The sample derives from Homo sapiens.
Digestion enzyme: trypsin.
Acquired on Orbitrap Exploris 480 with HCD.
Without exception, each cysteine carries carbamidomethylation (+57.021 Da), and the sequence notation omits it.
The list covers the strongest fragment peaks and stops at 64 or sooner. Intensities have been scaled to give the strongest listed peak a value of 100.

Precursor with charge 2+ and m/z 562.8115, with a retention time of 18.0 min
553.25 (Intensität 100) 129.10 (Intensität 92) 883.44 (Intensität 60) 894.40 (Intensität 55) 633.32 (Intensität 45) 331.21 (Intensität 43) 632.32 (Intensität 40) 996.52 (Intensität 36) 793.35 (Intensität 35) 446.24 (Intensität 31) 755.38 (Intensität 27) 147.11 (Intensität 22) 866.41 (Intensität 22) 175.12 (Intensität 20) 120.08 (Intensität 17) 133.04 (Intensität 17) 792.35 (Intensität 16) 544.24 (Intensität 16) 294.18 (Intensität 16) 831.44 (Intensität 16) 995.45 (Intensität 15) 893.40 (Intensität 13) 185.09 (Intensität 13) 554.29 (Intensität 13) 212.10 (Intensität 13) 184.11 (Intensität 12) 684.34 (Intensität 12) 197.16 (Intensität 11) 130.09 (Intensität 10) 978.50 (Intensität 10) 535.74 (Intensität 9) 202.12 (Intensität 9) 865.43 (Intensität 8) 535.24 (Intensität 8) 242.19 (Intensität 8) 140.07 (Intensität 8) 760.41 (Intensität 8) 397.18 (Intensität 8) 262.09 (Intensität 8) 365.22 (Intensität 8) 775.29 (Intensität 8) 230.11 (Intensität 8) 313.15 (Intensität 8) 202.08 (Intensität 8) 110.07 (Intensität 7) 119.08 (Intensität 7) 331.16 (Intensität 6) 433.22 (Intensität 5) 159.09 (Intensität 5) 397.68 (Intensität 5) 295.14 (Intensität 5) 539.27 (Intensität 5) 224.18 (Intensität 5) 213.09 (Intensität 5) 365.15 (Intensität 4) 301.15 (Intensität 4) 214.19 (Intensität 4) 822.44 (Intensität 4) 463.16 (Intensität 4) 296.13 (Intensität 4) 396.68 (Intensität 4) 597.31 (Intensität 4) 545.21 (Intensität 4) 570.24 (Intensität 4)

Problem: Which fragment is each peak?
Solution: 147.11 y1 +K, 294.18 y2 +F, 365.22 y3 +A, 597.31 y5 +TM, 684.34 y6 +S, 755.38 y7 +A, 883.44 y8 +Q, 996.52 y9 +I, 242.19 b2 +KI, 760.41 b7, 831.44 b8 +A, 978.50 b9 +F, 129.10 y1-H2O, 130.09 y1-NH3, 865.43 y8-H2O, 866.41 y8-NH3, 433.22 y8-H2O(2+), 224.18 b2-H2O, 214.19 a2, 554.29 precursor-NH3(2+), 120.08 immonium F

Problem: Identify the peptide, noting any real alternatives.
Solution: KIQASTMAFK
Chance of being right: 99%
Likely also present: QTTCWDGVR, charge 2, m/z 561.76; its peaks: 175.12 y1, 230.11 b2, 331.16 b3, 331.21 y3, 446.24 y4, 632.32 y5, 792.35 y6, 893.40 y7